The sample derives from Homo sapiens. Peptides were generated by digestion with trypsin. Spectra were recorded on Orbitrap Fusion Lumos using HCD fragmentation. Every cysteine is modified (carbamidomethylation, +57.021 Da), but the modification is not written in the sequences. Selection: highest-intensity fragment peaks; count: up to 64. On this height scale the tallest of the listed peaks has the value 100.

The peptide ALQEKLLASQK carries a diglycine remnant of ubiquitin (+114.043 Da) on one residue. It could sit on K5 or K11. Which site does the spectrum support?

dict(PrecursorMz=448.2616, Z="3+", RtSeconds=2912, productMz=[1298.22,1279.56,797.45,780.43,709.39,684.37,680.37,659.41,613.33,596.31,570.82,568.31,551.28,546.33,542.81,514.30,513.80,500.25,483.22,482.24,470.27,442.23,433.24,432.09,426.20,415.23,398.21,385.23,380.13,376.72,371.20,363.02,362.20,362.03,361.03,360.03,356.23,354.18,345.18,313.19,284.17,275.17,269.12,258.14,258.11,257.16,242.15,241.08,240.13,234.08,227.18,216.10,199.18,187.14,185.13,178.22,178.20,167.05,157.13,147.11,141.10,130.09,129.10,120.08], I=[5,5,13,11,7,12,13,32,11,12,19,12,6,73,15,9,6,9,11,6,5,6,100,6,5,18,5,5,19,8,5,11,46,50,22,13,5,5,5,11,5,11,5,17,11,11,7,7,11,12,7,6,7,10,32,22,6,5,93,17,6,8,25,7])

Site: K5. Peptide: ALQEK(gg)LLASQK. Agreement with y3 at 362.20, y4 at 433.24 and y5 at 546.33 is found for K5 but not for K11.

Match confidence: 0.99
Labelled peaks: y1-18 129.10, y1-17 130.09, y1 147.11, a2 157.13, b2 185.13, int LL-28 199.18, int SQ 216.10, int LL 227.18, int LQ 242.15, y2-18 257.16, int QE 258.11, y2-17 258.14, y2 275.17, b3 313.19, y3-17 345.18, int K(gg)L 356.23, y3 362.20, int LQE 371.20, y4-18 415.23, y4 433.24, b4 442.23, int QEK(gg)-18 482.24, int QEK(gg) 500.25, y5 546.33, y9-18^2+ 570.82, int LQEK(gg) 613.33, y6 659.41, b5 684.37, b6-17 780.43, b6 797.45